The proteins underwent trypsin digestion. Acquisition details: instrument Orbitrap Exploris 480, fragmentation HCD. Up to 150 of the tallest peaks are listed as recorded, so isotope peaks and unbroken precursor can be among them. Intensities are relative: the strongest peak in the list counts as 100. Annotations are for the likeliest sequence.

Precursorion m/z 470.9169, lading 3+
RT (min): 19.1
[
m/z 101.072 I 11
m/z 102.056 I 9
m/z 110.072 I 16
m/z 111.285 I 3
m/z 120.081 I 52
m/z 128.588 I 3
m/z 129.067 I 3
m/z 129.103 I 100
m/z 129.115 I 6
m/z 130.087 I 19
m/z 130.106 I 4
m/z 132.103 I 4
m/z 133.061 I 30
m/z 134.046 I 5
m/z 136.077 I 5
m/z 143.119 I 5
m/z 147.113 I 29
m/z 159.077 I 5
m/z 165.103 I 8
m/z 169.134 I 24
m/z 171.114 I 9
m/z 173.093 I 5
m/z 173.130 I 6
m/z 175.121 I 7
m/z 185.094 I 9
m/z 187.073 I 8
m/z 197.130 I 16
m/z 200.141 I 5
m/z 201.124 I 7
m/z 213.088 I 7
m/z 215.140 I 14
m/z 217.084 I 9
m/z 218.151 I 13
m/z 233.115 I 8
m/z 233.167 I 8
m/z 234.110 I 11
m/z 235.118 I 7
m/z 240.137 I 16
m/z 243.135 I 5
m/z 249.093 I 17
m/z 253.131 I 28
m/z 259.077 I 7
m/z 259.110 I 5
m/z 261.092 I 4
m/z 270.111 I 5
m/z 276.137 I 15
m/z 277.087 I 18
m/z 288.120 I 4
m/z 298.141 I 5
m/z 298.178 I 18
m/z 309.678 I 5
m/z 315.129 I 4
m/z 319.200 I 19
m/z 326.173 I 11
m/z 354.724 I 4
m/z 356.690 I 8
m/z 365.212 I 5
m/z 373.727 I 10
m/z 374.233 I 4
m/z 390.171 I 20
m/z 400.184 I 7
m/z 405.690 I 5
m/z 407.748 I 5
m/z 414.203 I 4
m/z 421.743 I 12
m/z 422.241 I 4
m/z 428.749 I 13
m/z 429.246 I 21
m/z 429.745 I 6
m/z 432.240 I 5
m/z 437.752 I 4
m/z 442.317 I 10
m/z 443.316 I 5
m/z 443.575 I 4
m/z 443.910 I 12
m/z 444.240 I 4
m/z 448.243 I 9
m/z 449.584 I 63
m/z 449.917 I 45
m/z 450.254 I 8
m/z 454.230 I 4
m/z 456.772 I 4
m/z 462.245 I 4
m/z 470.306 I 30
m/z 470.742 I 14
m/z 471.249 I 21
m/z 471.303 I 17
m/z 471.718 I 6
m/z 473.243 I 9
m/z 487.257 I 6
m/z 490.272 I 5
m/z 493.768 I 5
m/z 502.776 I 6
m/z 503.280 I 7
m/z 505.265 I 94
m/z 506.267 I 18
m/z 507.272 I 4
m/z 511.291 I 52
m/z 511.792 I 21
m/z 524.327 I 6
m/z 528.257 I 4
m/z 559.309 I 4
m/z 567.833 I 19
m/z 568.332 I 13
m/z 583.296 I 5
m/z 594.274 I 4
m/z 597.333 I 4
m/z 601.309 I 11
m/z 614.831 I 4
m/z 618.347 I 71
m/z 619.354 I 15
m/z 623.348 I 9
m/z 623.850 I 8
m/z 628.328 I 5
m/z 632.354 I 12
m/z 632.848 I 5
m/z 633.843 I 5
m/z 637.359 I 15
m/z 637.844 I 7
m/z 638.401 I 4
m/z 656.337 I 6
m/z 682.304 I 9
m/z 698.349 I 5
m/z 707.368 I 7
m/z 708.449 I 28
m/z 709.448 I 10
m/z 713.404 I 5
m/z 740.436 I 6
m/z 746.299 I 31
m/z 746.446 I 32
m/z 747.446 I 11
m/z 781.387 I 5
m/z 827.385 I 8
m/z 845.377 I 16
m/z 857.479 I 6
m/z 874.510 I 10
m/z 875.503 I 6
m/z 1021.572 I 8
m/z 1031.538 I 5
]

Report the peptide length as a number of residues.
Number of residues: 12.

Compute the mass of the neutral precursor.
Subtract 1.00728 from the m/z and multiply the result by 3: 1409.729 Da.

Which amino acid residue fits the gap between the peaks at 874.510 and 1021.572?
The gap amounts to 147.062; the matching residue is phenylalanine (F) at residue mass 147.068.

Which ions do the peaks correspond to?
- 147.113: y1
- 218.151: y2
- 319.200: y3
- 448.243: y4
- 505.265: y5
- 618.347: y6
- 309.678: y6^2
- 746.446: y7
- 373.727: y7^2
- 874.510: y8
- 437.752: y8^2
- 1021.572: y9
- 511.291: y9^2
- 567.833: y10^2
- 632.354: y11^2
- 277.087: b2
- 390.171: b3
- 129.103: y1-H2O
- 130.087: y1-NH3
- 200.141: y2-H2O
- 201.124: y2-NH3
- 487.257: y5-H2O
- 365.212: y7-NH3^2
- 857.479: y8-NH3
- 428.749: y8-H2O^2
- 429.246: y8-NH3^2
- 502.776: y9-NH3^2
- 623.348: y11-H2O^2
- 213.088: b2-CH4SO
- 259.077: b2-H2O
- 326.173: b3-CH4SO
- 473.243: b4-CH4SO
- 249.093: a2
- 449.584: parent-CH4SO^3
- 143.119: int(IG-CO)
- 159.077: int(GE-CO)
- 171.114: int(IG)
- 173.093: int(TA)
- 187.073: int(GE)
- 215.140: int(EI-CO)
- 243.135: int(EI)
- 270.111: int(GET-H2O)
- 276.137: int(FQ)
- 288.120: int(GET)
- 101.072: imm(Q)
- 102.056: imm(E)
- 120.081: imm(F)
- 130.106: y1-H2O 13C
- 374.233: y7^2 13C
- 429.745: y8-NH3^2 13C
- 449.917: parent-CH4SO^3 13C
- 450.254: parent-CH4SO^3 13C2
- 503.280: y9-NH3^2 13C
- 506.267: y5 13C
- 507.272: y5 13C2
- 511.792: y9^2 13C
- 568.332: y10^2 13C
- 619.354: y6 13C
- 623.850: y11-H2O^2 13C
- 747.446: y7 13C

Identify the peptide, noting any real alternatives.
M[Oxidation]EIFQKIGETAK
Posterior probability: 0.99

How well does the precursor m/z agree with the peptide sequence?
By calculation the m/z is 470.9148, which means an error of +4.5 ppm.

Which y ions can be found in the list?
y1, y2, y3, y4, y5, y6, y7, y8, y9, y10 and y11.

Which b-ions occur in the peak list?
b2 and b3.